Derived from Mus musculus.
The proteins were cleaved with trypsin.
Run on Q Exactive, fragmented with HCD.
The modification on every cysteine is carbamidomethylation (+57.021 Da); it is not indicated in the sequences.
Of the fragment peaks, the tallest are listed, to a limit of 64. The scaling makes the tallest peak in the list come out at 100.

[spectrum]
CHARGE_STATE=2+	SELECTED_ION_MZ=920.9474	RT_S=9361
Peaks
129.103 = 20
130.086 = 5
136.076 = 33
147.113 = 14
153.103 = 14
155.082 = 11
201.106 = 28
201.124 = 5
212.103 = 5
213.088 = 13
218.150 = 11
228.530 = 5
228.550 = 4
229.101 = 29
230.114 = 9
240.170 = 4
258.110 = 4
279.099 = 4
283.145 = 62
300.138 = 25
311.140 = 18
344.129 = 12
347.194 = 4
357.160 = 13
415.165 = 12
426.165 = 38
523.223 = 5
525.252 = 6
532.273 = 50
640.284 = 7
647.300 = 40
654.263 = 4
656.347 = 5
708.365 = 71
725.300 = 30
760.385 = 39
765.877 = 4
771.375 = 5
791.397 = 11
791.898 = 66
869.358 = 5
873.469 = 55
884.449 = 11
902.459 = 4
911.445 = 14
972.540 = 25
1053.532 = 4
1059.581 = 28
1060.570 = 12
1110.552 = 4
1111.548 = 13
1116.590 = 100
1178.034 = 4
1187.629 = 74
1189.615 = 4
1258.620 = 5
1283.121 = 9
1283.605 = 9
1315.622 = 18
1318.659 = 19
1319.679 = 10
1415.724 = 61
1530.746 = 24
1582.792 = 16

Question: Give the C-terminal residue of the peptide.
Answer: K (lysine).

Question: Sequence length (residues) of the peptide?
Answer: Peptide length = 17 residues.

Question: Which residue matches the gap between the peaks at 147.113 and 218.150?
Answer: Between the peaks lies a gap of 71.037, matching alanine (A), for which the residue mass is 71.037.

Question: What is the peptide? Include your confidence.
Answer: FYDPMAGSVLLDGQEAK, almost certain, 99%

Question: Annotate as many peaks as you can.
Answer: 129.103: y1-H2O, 130.086: y1-NH3, 136.076: imm(Y), 147.113: y1, 201.106: internal-PM-CO, 201.124: y2-NH3, 213.088: internal-DP, 218.150: y2, 229.101: internal-PM, 230.114: internal-QE-CO, 258.110: internal-QE, 279.099: internal-YD, 283.145: a2, 300.138: internal-PMA, 311.140: b2, 344.129: internal-DPM, 347.194: y3, 357.160: internal-PMAG, 415.165: internal-DPMA, 426.165: b3, 523.223: b4, 532.273: y5, 647.300: y6, 654.263: b5, 708.365: y14^2+, 725.300: b6, 760.385: y7, 765.877: y15^2+, 869.358: b8, 873.469: y8, 972.540: y9, 1059.581: y10, 1116.590: y11, 1187.629: y12, 1318.659: y13, 1415.724: y14, 1530.746: y15